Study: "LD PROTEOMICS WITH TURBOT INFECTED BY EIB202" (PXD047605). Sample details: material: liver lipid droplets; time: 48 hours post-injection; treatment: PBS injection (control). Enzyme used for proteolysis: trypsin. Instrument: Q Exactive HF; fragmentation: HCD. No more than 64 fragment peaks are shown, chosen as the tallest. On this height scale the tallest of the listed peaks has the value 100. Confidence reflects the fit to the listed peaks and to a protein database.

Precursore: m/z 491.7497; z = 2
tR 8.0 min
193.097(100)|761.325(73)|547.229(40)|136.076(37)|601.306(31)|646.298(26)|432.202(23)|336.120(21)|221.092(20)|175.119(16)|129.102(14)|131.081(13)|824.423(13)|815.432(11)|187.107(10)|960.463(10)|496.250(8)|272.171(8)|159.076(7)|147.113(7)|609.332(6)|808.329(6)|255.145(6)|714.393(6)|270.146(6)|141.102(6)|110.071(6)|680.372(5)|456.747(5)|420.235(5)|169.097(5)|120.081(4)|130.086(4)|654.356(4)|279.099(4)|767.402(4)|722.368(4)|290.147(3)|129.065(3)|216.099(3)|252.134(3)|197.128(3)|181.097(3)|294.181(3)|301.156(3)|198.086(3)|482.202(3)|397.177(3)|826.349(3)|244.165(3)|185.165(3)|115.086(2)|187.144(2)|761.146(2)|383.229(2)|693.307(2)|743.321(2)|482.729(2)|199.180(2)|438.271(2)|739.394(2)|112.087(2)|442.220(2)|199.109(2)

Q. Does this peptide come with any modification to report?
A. None.

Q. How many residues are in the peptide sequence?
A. The peptide has 10 residues.

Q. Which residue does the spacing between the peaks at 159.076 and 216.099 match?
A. Spacing 57.023 -> glycine (G), residue mass 57.021.

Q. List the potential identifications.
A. SAGSAIYASR - confident

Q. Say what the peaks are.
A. 136.08 immonium Y | 175.12 y(1)+ | 131.08 a(2)+ | 824.42 y(8)+ | 496.25 y(4)+ | 159.08 b(2)+ | 609.33 y(5)+ | 680.37 y(6)+ | 767.40 y(7)+ | 216.10 b(3)+ | 198.09 b(3)-H2O+ | 112.09 immonium R-NH3
Likely co-fragmented peptide: GYDVDC(+57.02)PR/2 at m/z 491.21, with 221.09 b(2)+ | 272.17 y(2)+ | 336.12 b(3)+ | 432.20 y(3)+ | 547.23 y(4)+ | 646.30 y(5)+ | 761.33 y(6)+